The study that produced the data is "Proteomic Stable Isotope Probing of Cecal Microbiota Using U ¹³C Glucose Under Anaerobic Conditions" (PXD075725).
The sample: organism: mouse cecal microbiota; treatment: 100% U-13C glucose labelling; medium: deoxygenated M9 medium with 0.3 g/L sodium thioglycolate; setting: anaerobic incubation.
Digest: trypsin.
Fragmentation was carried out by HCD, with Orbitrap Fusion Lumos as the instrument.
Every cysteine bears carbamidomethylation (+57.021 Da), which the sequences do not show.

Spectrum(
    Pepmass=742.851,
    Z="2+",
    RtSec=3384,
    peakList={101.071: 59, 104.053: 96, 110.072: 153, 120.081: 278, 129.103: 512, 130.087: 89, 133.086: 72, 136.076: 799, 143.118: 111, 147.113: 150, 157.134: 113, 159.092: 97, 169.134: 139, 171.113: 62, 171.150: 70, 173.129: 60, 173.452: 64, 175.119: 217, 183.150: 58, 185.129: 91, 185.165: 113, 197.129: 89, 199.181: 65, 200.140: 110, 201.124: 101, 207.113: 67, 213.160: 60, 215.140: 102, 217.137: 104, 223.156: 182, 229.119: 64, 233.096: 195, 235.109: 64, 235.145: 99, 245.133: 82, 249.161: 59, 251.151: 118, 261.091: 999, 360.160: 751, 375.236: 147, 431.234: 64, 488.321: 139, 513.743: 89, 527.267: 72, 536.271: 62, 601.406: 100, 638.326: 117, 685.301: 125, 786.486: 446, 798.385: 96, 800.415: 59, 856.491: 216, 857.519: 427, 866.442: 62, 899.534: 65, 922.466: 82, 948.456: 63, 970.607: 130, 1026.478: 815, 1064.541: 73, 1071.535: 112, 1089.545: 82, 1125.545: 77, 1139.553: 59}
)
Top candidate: MEVVPMICGSSFK
Confidence: almost certain
Next best: none
PTMs: only the fixed ones; Monoisotopic mass: 1483.6873 Da; Explained intensity: 41%; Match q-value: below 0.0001
Explained peaks:
104.053	imm M
120.081	imm F
129.103	y1-H2O
130.087	y1-NH3
147.113	y1
233.096	a2
261.091	b2
360.160	b3
513.743	y9(2+)
685.301	y6
798.385	y7
800.415	b7
1026.478	y9
1125.545	y10
Probably mixed in: KVITDAGDSTTYLAGQIITVR/3 at m/z 741.41, with y1 175.119, y3 375.236, y4 488.321, y5 601.406, y7 786.486, y8 857.519, y9 970.607, b11 1089.545